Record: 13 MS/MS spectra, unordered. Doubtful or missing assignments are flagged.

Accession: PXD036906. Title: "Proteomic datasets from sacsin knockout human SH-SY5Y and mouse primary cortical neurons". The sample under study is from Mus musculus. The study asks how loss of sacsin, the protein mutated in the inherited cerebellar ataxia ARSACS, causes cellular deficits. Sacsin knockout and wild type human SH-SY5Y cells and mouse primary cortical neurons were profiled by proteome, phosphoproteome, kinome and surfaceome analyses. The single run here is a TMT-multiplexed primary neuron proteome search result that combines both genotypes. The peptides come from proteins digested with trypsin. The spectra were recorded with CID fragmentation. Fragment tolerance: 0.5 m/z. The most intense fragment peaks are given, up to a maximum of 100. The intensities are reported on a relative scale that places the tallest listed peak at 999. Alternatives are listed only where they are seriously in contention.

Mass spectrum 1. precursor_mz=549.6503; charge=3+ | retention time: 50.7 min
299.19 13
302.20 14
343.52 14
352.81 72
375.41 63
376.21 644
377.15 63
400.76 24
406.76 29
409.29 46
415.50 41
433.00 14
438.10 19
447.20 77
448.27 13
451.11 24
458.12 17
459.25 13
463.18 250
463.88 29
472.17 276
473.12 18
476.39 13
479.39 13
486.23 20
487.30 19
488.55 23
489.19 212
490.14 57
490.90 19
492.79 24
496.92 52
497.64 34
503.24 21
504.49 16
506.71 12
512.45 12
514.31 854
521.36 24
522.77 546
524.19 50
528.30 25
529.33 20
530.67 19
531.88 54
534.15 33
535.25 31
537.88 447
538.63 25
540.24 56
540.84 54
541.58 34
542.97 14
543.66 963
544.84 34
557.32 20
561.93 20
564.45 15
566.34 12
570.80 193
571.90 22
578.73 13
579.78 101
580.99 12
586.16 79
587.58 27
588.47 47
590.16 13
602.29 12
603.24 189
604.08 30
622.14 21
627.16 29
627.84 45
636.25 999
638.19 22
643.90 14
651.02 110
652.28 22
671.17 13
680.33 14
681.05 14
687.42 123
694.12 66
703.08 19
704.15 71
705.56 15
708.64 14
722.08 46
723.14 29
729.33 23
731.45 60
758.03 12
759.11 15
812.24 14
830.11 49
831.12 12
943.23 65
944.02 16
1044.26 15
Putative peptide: [TMT6plex]-EGSPETLTNLK[TMT6plex] (99%)
Matched intensity: 58%
Bonds covered: 8 of 10
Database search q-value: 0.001
Taxon: Mus musculus
Order taken from the database: E1-S3
Fragment matches: 376.21 y1 | 377.15 y1 13C | 409.29 y5²⁺ | 463.18 b7-H2O²⁺ | 472.17 b7²⁺ or y2-NH3 | 489.19 y2 | 490.14 y2 13C | 503.24 b3 | 522.77 b8²⁺ | 524.19 y7²⁺ | 543.66 p-H2O³⁺ | 570.80 b9-H2O²⁺ | 579.78 b9²⁺ | 603.24 y3 | 604.08 y3 13C | 636.25 b10²⁺ | 687.42 y4-NH3 | 729.33 b5 | 943.23 b7

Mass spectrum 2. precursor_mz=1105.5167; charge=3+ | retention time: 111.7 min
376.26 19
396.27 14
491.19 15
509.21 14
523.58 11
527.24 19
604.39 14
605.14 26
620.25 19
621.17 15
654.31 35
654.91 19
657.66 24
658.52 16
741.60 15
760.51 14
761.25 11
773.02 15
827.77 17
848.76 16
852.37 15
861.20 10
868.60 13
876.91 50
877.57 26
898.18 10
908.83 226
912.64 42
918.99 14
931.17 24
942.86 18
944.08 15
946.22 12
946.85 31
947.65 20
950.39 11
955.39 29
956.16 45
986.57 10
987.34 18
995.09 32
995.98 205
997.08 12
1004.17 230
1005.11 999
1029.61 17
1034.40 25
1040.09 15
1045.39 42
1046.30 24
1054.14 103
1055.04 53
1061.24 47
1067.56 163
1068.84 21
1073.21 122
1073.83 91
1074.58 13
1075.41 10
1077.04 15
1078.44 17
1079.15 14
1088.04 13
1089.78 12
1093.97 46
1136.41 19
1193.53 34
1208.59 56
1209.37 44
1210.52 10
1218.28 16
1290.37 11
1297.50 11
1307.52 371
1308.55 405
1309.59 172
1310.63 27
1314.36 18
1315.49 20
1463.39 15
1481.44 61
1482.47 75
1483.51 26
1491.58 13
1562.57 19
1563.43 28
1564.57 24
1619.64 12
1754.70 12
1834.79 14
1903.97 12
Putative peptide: [TMT6plex]-TEATQGLDYVPSAGTIS[Phospho]PTSS[Phospho]LEEDK[TMT6plex] (70%); alternatively [TMT6plex]-TEATQGLDYVPSAGTIS[Phospho]PTS[Phospho]SLEEDK[TMT6plex] (10%); alternatively [TMT6plex]-TEATQGLDYVPSAGTISPTS[Phospho]S[Phospho]LEEDK[TMT6plex] (5%)
The peaks do not settle the modification site.
Taxon: Mus musculus
Fragment matches for the first candidate: 654.31 b10²⁺ | 657.66 y9²⁺ | 876.91 y13²⁺ | 908.83 b16-H2O²⁺ or b16-NH3²⁺ | 946.85 y15-H2O²⁺ | 955.39 y16-H3PO4²⁺ | 956.16 y15²⁺ | 1004.17 y16²⁺ | 1045.39 b8 | 1046.30 b8 13C | 1054.14 y17²⁺ | 1073.21 p-H3PO4³⁺ | 1208.59 b9 | 1307.52 b10 | 1481.44 y10

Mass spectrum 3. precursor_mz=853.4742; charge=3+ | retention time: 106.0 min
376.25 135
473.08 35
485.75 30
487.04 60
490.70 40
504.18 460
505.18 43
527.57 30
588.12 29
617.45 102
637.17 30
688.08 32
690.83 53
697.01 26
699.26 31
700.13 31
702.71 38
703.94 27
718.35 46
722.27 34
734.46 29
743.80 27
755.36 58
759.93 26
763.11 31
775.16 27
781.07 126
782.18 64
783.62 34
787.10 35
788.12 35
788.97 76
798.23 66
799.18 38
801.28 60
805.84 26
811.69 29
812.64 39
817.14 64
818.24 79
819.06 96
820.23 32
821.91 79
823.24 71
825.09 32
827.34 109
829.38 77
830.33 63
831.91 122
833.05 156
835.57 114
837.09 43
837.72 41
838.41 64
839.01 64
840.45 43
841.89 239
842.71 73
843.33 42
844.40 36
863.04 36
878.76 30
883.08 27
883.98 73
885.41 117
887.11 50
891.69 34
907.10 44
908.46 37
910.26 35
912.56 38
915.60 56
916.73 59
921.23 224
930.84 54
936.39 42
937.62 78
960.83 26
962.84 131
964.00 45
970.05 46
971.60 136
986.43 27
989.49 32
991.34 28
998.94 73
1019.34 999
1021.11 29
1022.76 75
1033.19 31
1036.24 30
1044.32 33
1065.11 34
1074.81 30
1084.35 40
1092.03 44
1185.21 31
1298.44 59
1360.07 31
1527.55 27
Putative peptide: [TMT6plex]-QIDLLQEEVTENQATIQK[TMT6plex] (90%)
Matched intensity: 33%
Bonds covered: 6 of 17
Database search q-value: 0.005
Taxon: Mus musculus
Order taken from the database: Q1-L4, L5-Q13
Fragment matches: 376.25 y1 | 504.18 y2 | 505.18 y2 13C | 617.45 y3 | 699.26 b4 | 718.35 y4 | 885.41 b13²⁺ | 921.23 b14²⁺ | 971.60 b15²⁺ | 1019.34 b16-H2O²⁺

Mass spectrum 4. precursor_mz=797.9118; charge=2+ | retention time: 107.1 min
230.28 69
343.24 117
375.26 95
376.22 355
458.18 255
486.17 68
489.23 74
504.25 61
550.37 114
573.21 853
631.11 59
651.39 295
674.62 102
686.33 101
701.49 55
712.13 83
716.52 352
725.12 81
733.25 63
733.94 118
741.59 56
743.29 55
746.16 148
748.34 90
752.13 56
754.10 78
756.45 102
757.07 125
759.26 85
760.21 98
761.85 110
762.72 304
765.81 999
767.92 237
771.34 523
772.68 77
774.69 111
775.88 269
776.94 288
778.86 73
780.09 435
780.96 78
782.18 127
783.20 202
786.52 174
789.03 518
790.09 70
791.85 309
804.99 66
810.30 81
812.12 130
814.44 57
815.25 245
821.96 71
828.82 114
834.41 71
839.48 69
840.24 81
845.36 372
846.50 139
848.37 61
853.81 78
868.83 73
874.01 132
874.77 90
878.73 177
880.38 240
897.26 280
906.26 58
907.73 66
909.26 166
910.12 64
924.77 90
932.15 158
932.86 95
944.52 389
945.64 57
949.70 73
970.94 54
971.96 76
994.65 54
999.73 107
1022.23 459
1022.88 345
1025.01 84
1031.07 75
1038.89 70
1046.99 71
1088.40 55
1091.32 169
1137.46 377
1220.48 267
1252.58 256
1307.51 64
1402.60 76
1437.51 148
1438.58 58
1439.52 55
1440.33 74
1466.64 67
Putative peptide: [TMT6plex]-LDDIEEFESIR (99%)
Matched intensity: 34%
Bonds covered: 9 of 10
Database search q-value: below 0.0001
Taxon: Mus musculus
Order taken from the database: I10-R11
Fragment matches: 343.24 b1 | 375.26 y3 | 458.18 b2 | 486.17 y4-H2O | 504.25 y4 | 573.21 b3 | 651.39 y5 | 686.33 b4 | 780.09 y6 | 780.96 y6 13C | 789.03 p-H2O²⁺ | 815.25 b5 | 909.26 y7 | 910.12 y7 13C | 944.52 b6 | 945.64 b6 13C | 1022.23 y8 | 1091.32 b7 | 1137.46 y9 | 1220.48 b8 | 1252.58 y10 | 1307.51 b9 | 1402.60 b10-H2O

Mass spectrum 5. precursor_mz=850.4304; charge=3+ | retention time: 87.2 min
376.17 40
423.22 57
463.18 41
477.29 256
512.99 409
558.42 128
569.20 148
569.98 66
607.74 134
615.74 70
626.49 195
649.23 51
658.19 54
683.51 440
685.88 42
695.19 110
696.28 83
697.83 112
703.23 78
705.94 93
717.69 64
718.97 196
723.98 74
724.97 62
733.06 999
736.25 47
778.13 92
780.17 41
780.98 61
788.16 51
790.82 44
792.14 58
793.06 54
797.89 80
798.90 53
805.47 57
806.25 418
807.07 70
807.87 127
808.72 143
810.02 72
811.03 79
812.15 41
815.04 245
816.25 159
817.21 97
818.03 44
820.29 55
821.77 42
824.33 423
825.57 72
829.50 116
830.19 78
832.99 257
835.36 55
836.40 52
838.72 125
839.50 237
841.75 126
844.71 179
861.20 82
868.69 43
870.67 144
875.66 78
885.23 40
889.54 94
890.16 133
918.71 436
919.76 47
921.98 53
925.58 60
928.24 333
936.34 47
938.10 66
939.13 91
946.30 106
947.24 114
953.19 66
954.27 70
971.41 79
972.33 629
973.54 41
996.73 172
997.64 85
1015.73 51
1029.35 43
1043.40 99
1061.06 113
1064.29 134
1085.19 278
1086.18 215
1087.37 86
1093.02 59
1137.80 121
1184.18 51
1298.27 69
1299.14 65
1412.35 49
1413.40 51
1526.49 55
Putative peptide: [TMT6plex]-ELC[Carbamidomethyl]ALHALNNVFQDSNAFTR (99%)
Matched intensity: 33%
Bonds covered: 10 of 19
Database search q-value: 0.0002
Taxon: Mus musculus
Order taken from the database: E1-A4, L5-A7, S15-A17, F18-R20
Fragment matches: 423.22 y3 | 477.29 b6²⁺ or y4-NH3 | 512.99 b7²⁺ | 569.20 b8²⁺ | 626.49 b9²⁺ | 683.51 b10²⁺ | 695.19 y6 | 697.83 y12-H2O²⁺ | 703.23 b4 | 733.06 b11²⁺ | 806.25 b12²⁺ | 844.71 p-H2O³⁺ | 870.67 b13²⁺ | 928.24 b14²⁺ | 1064.29 b17²⁺ | 1137.80 b18²⁺ or b8

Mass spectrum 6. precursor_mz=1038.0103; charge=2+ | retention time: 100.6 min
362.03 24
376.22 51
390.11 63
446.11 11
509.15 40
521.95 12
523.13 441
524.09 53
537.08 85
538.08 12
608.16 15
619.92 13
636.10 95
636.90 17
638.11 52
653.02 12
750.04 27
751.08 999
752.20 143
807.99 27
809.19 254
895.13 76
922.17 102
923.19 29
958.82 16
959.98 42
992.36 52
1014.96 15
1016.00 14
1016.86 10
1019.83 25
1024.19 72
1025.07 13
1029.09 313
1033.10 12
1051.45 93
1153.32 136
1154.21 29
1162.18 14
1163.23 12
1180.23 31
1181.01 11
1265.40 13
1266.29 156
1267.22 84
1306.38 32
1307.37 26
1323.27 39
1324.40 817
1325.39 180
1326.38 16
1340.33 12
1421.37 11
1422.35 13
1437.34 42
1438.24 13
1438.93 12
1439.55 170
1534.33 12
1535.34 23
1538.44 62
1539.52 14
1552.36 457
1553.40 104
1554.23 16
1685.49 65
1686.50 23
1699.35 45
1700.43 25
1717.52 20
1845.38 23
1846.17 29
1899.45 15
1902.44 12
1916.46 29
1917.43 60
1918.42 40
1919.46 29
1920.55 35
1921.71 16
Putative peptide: [TMT6plex]-C[Carbamidomethyl]FVDGSEEIGNDFK[TMT6plex] (99%)
Matched intensity: 84%
Bonds covered: 13 of 13
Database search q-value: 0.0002
Taxon: Mus musculus
Order taken from the database: none
Fragment matches: 362.03 a1 | 376.22 y1 | 390.11 b1 | 509.15 a2 | 523.13 y2 | 524.09 y2 13C | 537.08 b2 | 538.08 b2 13C | 636.10 b3 | 636.90 b3 13C | 638.11 y3 | 751.08 b4 | 807.99 b5 | 809.19 y5 | 895.13 b6 | 922.17 y6 | 923.19 y6 13C | 1024.19 b7 | 1025.07 b7 13C | 1029.09 p-H2O²⁺ | 1051.45 y7 | 1153.32 b8 | 1154.21 b8 13C | 1180.23 y8 | 1266.29 b9 | 1323.27 b10 | 1324.40 y10 | 1325.39 y10 13C | 1437.34 b11 | 1438.24 b11 13C | 1439.55 y11 | 1535.34 b12-NH3 | 1538.44 y12 | 1539.52 y12 13C | 1552.36 b12 | 1553.40 b12 13C | 1685.49 y13 | 1686.50 y13 13C | 1699.35 b13 | 1700.43 b13 13C

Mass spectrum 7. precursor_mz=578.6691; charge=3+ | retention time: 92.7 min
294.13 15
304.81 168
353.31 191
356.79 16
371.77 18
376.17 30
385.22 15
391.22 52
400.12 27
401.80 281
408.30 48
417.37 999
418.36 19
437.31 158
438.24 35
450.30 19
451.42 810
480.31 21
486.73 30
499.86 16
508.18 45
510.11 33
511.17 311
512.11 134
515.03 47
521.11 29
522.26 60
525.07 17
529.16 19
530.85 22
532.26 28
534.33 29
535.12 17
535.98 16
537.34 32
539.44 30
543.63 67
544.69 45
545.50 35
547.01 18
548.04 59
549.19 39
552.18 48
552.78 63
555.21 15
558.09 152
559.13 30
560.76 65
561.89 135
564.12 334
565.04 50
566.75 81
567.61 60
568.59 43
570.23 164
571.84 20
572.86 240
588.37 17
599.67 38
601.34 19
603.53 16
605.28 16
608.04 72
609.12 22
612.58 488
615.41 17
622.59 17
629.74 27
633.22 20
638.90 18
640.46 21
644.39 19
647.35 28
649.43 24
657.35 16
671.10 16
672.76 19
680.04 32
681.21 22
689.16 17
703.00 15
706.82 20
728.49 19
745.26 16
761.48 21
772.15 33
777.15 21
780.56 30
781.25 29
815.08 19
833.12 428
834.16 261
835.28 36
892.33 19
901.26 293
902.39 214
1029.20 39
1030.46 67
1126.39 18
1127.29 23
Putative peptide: [TMT6plex]-APLPPPVPSQFQAR (90%)
Matched intensity: 63%
Bonds covered: 6 of 13
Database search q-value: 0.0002
Taxon: Mus musculus
Order taken from the database: A1-L3, P8-Q10, F11-R14
Fragment matches: 353.31 b5²⁺ | 401.80 b6²⁺ | 417.37 y7²⁺ | 451.42 b7²⁺ | 511.17 b3 | 512.11 b3 13C | 515.03 y9²⁺ | 521.11 y4 | 564.12 y10²⁺ | 572.86 p-H2O³⁺ | 608.04 b4 | 609.12 b4 13C | 612.58 y11²⁺ | 833.12 y7 | 834.16 y7 13C | 901.26 b7 | 902.39 b7 13C | 1029.20 y9

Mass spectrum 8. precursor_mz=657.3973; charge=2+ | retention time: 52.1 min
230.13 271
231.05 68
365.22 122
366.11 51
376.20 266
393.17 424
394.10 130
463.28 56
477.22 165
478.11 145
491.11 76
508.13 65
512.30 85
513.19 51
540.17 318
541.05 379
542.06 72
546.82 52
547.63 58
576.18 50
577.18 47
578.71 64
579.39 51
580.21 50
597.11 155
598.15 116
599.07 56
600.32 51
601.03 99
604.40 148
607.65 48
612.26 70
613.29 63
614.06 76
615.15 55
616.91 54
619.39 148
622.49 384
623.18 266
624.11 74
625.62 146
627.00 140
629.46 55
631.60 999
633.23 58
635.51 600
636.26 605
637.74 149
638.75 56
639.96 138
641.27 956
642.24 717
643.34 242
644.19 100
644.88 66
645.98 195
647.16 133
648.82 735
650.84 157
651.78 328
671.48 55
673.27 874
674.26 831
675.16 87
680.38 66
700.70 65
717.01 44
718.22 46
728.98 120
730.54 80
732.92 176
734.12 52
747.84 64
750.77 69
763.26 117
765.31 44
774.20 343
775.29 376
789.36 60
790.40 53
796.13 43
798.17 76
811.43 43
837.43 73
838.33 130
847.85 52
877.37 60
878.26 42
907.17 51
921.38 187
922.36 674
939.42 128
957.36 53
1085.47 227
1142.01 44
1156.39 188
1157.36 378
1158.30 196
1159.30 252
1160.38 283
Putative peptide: [TMT6plex]-YFTPVTK[TMT6plex] (98%)
Matched intensity: 22%
Bonds covered: 6 of 6
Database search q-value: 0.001
Taxon: Mus musculus
Order taken from the database: none
Fragment matches: 365.22 a1 | 376.20 y1 | 393.17 b1 | 394.10 b1 13C | 477.22 y2 | 512.30 a2 | 540.17 b2 | 576.18 y3 | 623.18 b3-H2O | 624.11 b3-H2O 13C | 641.27 b3 | 673.27 y4 | 837.43 b5 | 921.38 y6

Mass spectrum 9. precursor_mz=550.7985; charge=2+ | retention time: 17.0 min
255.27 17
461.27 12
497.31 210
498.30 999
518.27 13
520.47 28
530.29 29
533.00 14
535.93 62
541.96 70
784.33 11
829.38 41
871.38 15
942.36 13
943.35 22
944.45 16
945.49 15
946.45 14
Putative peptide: [TMT6plex]-SGSSPPSPR (90%)
Matched intensity: 9%
Bonds covered: 1 of 8
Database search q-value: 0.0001
Taxon: Mus musculus
Order taken from the database: S1-S7, P8-R9
Fragment matches: 530.29 b4-H2O | 541.96 p-H2O²⁺ | 829.38 b7

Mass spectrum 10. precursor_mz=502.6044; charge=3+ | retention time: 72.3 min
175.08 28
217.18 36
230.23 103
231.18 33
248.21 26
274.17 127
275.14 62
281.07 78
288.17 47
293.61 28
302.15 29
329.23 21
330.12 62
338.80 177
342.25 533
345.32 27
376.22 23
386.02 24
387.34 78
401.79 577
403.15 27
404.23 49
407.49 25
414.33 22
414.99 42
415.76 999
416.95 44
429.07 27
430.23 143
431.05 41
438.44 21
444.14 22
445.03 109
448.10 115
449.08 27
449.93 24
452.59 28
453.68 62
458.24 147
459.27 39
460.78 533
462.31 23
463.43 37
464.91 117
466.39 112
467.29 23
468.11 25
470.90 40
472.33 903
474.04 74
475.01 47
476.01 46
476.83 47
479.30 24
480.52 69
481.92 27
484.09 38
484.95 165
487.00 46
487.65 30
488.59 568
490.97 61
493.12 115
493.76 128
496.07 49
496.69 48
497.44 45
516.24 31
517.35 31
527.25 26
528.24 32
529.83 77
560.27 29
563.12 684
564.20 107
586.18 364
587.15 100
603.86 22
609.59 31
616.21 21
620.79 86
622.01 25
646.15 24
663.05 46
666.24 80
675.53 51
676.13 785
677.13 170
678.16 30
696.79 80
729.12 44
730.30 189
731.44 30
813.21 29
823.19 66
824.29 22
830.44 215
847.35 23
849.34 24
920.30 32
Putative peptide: [TMT6plex]-LDQPFIDC[Carbamidomethyl]IR (99%)
Matched intensity: 56%
Bonds covered: 8 of 9
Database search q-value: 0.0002
Taxon: Mus musculus
Order taken from the database: L1-D2
Fragment matches: 175.08 y1 | 288.17 y2 | 338.80 y5²⁺ | 342.25 b4²⁺ | 415.76 b5²⁺ | 430.23 a2 or y3-H2O | 448.10 y3 | 449.08 y3 13C | 458.24 b2 | 459.27 b2 13C | 460.78 y7²⁺ | 472.33 b6²⁺ | 563.12 y4 | 564.20 y4 13C | 586.18 b3 | 587.15 b3 13C | 666.24 b9²⁺ or b4-NH3 | 676.13 y5 | 677.13 y5 13C | 830.44 b5 | 920.30 y7

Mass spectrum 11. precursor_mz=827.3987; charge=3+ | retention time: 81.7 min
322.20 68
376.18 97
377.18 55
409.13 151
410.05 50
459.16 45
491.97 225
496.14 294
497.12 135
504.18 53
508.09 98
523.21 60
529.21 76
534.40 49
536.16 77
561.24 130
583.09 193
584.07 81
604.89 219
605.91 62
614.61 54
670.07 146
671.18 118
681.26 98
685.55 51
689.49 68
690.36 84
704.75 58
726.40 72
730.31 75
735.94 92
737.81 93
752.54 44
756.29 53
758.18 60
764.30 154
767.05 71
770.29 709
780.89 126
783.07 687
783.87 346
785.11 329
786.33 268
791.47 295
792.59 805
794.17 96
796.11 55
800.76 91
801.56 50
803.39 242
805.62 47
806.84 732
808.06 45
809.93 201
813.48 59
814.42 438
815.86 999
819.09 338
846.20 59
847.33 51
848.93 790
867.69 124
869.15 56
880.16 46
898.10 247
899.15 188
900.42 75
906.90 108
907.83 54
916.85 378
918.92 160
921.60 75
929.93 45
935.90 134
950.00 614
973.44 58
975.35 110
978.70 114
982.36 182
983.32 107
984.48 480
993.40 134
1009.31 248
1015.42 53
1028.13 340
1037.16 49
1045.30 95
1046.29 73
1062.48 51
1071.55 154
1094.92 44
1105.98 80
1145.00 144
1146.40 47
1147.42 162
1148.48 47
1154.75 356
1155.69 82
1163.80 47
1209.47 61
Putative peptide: [TMT6plex]-QTSEGLAEYC[Carbamidomethyl]TLIDSSSSFR (98%)
Matched intensity: 18%
Bonds covered: 10 of 19
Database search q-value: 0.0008
Taxon: Mus musculus
Order taken from the database: Q1-T2, S3-A7, Y9-L12, F19-R20
Fragment matches: 322.20 y2 | 409.13 y3 | 410.05 y3 13C | 459.16 b2 | 496.14 y4 | 529.21 b3-NH3 | 583.09 y5 | 584.07 y5 13C | 670.07 y6 | 783.07 y13²⁺ | 848.93 b13²⁺ | 898.10 y8 | 993.40 y9-H2O or b16²⁺ | 1045.30 b8 | 1046.29 b8 13C

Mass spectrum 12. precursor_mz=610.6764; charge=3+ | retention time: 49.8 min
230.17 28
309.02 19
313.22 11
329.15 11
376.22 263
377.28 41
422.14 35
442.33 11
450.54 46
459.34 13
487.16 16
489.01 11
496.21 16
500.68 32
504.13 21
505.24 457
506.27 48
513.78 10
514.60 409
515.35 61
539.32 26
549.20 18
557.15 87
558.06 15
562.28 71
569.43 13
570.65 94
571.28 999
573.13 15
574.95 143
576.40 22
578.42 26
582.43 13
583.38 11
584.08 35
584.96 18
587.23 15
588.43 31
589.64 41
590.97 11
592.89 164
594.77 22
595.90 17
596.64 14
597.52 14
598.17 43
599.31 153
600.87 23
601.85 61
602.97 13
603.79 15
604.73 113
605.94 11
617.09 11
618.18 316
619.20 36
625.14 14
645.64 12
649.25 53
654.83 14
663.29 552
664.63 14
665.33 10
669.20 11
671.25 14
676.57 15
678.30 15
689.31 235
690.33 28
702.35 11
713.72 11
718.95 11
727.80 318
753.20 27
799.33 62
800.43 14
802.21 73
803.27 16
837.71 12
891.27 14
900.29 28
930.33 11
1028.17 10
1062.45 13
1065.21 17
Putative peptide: [TMT6plex]-EHEQFQLAIEK[TMT6plex] (99%)
Matched intensity: 67%
Bonds covered: 7 of 10
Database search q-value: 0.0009
Taxon: Mus musculus
Order taken from the database: E1-Q4
Fragment matches: 376.22 y1 | 450.54 b5²⁺ | 505.24 y2 | 506.27 y2 13C | 514.60 b6²⁺ | 539.32 y7²⁺ | 562.28 b7-H2O²⁺ | 571.28 b7²⁺ | 604.73 p-H2O³⁺ | 618.18 y3 | 619.20 y3 13C | 663.29 b9²⁺ | 689.31 y4 | 690.33 y4 13C | 727.80 b10²⁺ | 753.20 b4 | 900.29 b5

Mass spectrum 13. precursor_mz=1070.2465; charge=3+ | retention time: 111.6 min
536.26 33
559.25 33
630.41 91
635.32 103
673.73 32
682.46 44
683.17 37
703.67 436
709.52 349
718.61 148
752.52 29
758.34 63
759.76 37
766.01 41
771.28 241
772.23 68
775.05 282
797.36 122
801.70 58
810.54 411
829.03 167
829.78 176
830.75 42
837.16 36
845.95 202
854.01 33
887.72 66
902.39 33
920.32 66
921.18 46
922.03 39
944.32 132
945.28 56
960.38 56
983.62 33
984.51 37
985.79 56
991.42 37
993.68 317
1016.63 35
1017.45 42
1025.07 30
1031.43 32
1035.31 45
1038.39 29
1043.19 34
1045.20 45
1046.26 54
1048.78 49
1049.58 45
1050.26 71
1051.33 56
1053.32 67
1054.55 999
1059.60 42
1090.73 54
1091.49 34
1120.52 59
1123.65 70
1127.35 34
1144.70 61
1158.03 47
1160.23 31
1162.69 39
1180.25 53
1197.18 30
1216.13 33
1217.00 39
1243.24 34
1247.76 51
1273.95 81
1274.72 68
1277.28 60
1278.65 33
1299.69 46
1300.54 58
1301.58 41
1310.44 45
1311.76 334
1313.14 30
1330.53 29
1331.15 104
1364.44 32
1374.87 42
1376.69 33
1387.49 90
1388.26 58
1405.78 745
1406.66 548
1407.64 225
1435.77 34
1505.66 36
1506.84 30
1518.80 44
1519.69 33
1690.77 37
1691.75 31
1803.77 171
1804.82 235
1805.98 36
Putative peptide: [TMT6plex]-TLSVQGESMDSALAAIPPDLLVPPAPHPR (99%)
Matched intensity: 43%
Bonds covered: 11 of 28
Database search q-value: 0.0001
Taxon: Mus musculus
Order taken from the database: T1-V4, G6-E7, M9-S11, P17-V22, P23-R29
Fragment matches: 630.41 b4 | 703.67 y13²⁺ | 718.61 b12²⁺ | 758.34 b5 | 771.28 y7 | 772.23 y7 13C | 775.05 b13²⁺ | 797.36 b6-H2O | 810.54 b14²⁺ | 845.95 b15²⁺ | 944.32 b7 | 945.28 b7 13C | 1031.43 b8 | 1331.15 y26-NH3²⁺ or y26-H2O²⁺ | 1364.44 b11 | 1387.49 y13-H2O | 1405.78 y13 | 1406.66 y13 13C | 1518.80 y14 | 1519.69 y14 13C | 1690.77 b15 | 1691.75 b15 13C | 1803.77 b16 | 1804.82 b16 13C